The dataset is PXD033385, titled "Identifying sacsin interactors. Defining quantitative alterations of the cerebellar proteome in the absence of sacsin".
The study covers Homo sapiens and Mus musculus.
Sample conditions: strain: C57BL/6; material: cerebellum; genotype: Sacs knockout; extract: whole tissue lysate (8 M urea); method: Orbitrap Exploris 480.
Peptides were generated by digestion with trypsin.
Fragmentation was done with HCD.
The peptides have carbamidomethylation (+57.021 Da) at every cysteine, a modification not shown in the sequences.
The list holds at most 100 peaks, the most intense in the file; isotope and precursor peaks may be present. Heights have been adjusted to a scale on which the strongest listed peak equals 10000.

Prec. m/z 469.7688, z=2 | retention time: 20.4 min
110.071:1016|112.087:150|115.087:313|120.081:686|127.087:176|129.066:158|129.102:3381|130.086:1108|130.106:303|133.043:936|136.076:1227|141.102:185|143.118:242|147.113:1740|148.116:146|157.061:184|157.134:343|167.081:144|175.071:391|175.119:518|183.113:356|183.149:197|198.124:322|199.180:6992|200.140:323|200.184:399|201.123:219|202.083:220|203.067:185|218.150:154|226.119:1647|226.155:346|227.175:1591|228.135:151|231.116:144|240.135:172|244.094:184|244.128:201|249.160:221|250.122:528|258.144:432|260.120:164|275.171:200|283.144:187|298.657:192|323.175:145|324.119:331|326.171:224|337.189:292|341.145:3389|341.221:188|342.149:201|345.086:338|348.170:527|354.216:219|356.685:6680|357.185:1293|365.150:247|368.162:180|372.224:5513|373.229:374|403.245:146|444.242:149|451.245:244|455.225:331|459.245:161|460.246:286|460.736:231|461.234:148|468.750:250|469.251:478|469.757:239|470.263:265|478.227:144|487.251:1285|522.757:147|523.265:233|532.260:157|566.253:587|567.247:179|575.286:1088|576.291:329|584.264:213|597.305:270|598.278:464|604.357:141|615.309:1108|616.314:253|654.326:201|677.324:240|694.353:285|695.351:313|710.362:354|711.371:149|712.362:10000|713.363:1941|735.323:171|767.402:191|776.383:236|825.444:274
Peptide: LLPQDPQK (99%)
Modified residues: none; Mass error: -0.2 ppm; Explained intensity: 73%; Backbone bonds with an ion: 7 of 7; Species: Mus musculus; Measured neutral mass: 937.523 Da; Order not shown by the fragments: none
Labelled peaks:
712.362: y6
199.180: a2
356.685: y6++
372.224: y3
341.145: int PQD
129.102: y1-H2O
713.363: y6 isotope
147.113: y1
226.119: int PQ
227.175: b2
357.185: y6++ isotope
487.251: y4
130.086: y1-NH3
615.309: y5
566.253: int PQDPQ
348.170: y6-NH3++
598.278: y5-NH3
258.144: y2-NH3
200.184: a2 isotope
373.229: y3 isotope
198.124: int PQ-CO
130.106: y1-H2O isotope
694.353: y6-H2O
825.444: y7
597.305: y5-H2O
616.314: y5 isotope
354.216: y3-H2O
342.149: int PQD isotope
244.128: y4++
275.171: y2
244.094: int QD
148.116: y1 isotope